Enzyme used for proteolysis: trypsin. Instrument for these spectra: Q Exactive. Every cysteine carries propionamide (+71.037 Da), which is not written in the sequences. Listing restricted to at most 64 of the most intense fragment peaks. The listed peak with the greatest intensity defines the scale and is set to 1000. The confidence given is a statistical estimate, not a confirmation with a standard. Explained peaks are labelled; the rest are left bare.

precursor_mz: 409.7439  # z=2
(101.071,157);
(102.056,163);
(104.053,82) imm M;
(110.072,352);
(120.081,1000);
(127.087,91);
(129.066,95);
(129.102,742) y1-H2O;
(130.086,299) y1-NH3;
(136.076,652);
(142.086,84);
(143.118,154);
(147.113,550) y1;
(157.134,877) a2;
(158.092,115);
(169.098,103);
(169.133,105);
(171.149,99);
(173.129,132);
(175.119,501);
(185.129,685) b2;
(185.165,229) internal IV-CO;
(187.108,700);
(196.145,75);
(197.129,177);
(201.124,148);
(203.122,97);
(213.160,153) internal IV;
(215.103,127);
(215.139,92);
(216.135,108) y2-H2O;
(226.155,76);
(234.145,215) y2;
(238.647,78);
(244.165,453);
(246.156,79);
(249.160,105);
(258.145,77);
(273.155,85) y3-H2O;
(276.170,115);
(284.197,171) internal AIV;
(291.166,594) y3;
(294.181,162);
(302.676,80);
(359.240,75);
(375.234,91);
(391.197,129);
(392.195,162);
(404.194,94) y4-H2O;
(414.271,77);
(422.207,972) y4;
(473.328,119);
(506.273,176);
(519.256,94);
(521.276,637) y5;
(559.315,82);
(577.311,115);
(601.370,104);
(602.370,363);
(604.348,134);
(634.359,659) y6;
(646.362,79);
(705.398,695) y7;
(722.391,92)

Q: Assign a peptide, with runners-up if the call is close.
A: IAIVMGSK, confident